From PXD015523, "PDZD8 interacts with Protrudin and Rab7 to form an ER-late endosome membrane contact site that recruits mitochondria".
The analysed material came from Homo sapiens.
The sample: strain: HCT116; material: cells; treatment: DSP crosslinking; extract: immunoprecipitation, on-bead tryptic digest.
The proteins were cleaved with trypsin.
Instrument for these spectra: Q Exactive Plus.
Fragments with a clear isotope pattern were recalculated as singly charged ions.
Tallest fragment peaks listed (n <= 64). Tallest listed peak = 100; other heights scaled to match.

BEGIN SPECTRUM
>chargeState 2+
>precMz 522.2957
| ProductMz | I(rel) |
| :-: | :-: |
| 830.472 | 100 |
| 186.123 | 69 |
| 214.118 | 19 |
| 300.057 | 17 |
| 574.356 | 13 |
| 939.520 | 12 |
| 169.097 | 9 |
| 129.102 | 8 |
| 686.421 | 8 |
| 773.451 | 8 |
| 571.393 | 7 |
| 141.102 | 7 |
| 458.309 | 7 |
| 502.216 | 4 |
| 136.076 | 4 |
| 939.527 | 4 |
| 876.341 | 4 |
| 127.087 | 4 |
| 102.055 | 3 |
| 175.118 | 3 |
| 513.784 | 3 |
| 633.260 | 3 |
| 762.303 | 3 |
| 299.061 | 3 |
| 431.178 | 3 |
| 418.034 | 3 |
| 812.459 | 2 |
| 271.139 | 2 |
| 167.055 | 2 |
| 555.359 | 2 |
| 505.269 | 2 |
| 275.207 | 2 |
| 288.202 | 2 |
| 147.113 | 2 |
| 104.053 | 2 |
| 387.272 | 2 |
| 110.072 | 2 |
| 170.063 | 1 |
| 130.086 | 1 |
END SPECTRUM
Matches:
1) NVGSDIAVLR: 99%
PTMs: none
Monoisotopic mass: 1042.5771 Da
Explained intensity: 66%
Cleavages seen: 8 of 9
Species: Homo sapiens
Precursor neutral mass: 1042.577 Da
Stretches of unproven order: N1-V2
Ions assigned: 175.12 = y1 | 288.20 = y2 | 387.27 = y3 | 458.31 = y4 | 571.39 = y5 | 686.42 = y6 | 773.45 = y7 | 830.47 = y8 | 214.12 = b2 | 271.14 = b3 | 812.46 = y8-H2O | 186.12 = a2 | 513.78 = prec-NH3²⁺